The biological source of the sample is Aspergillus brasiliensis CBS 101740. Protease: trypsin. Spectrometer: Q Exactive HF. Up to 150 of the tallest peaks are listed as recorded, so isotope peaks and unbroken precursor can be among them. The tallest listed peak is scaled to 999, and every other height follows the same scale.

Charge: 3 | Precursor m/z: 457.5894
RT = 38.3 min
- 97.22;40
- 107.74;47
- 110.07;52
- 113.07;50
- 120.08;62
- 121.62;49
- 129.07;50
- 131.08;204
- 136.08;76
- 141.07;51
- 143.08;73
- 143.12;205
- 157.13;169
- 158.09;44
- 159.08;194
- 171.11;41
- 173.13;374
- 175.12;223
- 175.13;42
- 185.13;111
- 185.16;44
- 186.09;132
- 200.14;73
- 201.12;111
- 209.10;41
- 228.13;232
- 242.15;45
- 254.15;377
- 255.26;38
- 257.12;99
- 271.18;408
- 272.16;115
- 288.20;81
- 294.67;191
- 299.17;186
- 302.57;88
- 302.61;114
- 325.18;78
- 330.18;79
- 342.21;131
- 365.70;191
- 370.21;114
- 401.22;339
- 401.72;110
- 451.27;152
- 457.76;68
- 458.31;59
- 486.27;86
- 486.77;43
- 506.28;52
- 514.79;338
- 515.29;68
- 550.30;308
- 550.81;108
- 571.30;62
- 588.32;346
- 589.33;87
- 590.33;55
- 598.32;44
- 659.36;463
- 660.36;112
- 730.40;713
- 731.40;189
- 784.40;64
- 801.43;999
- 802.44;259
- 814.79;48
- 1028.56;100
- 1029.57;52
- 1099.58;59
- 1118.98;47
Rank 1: ASIAGGIAAAHYIR [firm, 99%]
Chemical formula: C61H99N19O17
Calculated mass: 1369.7466 Da
Precursor error: -0.2 ppm
Intensity explained: 87%
Backbone bonds with an ion: 11 of 13
Source protein: Fructose-bisphosphate aldolase (ASPBRDRAFT_115671, A0A1L9UX01)
Protein's organism: Aspergillus brasiliensis
Observed mass: 1369.746 Da
Ions assigned:
| m/z | ion |
|---|---|
| 110.07 | imm H |
| 129.07 | int. AG |
| 131.08 | a2 |
| 136.08 | imm Y |
| 141.07 | b2-H2O |
| 143.08 | int. AA |
| 143.12 | int. GI-CO |
| 157.13 | int. IA-CO |
| 158.09 | y1-NH3 |
| 159.08 | b2 |
| 171.11 | int. GI |
| 173.13 | int. SI-CO |
| 175.12 | y1 |
| 185.13 | int. IA |
| 186.09 | int. AGG |
| 201.12 | int. SI |
| 209.10 | int. AH |
| 228.13 | int. GGI |
| 242.15 | int. IAG |
| 254.15 | b3-H2O |
| 271.18 | y2-NH3 |
| 272.16 | b3 |
| 288.20 | y2 |
| 294.67 | y4++ |
| 299.17 | int. IAGG |
| 325.18 | b4-H2O |
| 330.18 | y5++ |
| 365.70 | y6++ |
| 401.22 | y7++ |
| 401.72 | y7++ iso1 |
| 451.27 | y3 |
| 486.27 | y9++ |
| 486.77 | y9++ iso1 |
| 514.79 | y10++ |
| 515.29 | y10++ iso1 |
| 550.30 | y11++ |
| 550.81 | y11++ iso1 |
| 571.30 | y4-NH3 |
| 588.32 | y4 |
| 589.33 | y4 iso1 |
| 590.33 | y4 iso2 |
| 659.36 | y5 |
| 660.36 | y5 iso1 |
| 730.40 | y6 |
| 731.40 | y6 iso1 |
| 784.40 | y7-NH3 |
| 801.43 | y7 |
| 802.44 | y7 iso1 |
| 1028.56 | y10 |
| 1029.57 | y10 iso1 |